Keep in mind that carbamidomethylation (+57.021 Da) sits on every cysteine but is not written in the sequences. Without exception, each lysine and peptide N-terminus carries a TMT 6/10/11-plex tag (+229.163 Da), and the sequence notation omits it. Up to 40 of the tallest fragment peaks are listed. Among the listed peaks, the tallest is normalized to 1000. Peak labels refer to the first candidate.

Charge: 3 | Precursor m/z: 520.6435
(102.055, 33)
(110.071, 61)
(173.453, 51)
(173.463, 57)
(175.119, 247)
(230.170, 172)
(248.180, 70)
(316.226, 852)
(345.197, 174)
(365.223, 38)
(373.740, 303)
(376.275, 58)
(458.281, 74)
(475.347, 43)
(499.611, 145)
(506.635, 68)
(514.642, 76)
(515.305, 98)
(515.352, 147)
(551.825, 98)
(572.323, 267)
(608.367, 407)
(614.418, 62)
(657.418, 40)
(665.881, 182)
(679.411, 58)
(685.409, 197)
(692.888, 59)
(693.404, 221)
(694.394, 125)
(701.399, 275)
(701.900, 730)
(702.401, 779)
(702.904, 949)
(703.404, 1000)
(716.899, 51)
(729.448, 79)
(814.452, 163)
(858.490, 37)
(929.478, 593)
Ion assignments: 175.119 y1 +R, 316.226 y3^2+ +VK, 373.740 y4^2+ +D, 551.825 y8^2+, 608.367 y9^2+ +I, 345.197 b1 +D, 458.281 b2 +I, 515.305 b3 +G, 572.323 b4 +G, 685.409 b5 +L, 814.452 b6 +E, 929.478 b7 +D, 693.404 b9^2+ +VK, 515.352 y2-NH3, 614.418 y3-NH3, 729.448 y4-NH3, 365.223 y4-NH3^2+, 858.490 y5-NH3, 657.418 a5, 514.642 precursor-H2O^3+, 701.399 internal EDVK, 102.055 imm(E), 230.170 tag ion
Putative peptide: DIGGLEDVKR
Confidence: 99%
Alternatives: none close
Chemical formula: C62[13C]8H120N16[15N]2O21
Theoretical neutral mass: 1558.9085 Da
Precursor error: +0.1 ppm
Cleavages seen: 8 of 9
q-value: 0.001
Neutral mass: 1558.909 Da
Specificity: one end was not made by the enzyme

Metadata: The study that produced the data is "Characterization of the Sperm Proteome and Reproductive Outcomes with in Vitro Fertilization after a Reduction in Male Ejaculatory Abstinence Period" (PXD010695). Sample species: Homo sapiens. Sample conditions: material: sperm from semen; clinical group: normal. The proteins had been digested by trypsin. Acquisition: HCD on Orbitrap Fusion.